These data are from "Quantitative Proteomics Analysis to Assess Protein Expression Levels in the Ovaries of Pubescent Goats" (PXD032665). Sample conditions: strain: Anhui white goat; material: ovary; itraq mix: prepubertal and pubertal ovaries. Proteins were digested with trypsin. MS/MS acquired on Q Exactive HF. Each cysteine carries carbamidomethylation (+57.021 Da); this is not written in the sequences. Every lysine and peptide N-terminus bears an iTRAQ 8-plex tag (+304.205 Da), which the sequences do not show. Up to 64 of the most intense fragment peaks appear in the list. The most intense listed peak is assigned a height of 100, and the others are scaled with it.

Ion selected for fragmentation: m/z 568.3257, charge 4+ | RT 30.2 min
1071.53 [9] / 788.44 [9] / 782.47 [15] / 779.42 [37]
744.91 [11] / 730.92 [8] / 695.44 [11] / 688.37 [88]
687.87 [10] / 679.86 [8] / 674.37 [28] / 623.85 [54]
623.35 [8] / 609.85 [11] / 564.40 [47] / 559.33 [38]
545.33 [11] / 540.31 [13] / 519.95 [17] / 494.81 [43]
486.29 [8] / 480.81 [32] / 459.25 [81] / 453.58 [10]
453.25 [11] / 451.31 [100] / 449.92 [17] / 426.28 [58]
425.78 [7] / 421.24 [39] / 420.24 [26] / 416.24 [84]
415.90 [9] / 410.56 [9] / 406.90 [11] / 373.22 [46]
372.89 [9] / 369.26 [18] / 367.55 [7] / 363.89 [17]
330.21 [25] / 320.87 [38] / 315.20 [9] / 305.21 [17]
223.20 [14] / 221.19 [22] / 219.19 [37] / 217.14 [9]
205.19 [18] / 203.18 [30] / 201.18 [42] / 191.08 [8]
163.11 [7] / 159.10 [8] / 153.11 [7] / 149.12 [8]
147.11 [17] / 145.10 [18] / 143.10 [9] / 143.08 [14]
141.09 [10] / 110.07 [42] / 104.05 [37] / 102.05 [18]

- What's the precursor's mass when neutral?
  2269.274 Da, obtained as 4 × (m/z − 1.00728).

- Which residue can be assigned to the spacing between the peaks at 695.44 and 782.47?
  Delta = 87.03; match: serine (S) (residue mass 87.03).

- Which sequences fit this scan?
  #1 KNHEEEISMLK | 99%

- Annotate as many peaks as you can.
  - imm. E, 102.05
- imm. M, 104.05
- imm. H, 110.07
- whole tag, 305.21
- b3+++, 330.21
- b1++, 369.26
- b4+++, 373.22
- b5+++, 416.24
- b2++, 426.28
- y1, 451.31
- b6+++, 459.25
- b3-NH3++, 486.29
- b3++, 494.81
- b4++, 559.33
- y2, 564.40
- b5++, 623.85
- b6-NH3++, 679.86
- b6++, 688.37
- y3, 695.44
- b7++, 744.91
- b8-H2O++, 779.42
- y4, 782.47

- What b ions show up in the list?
  b1, b2, b3, b4, b5, b6 and b7.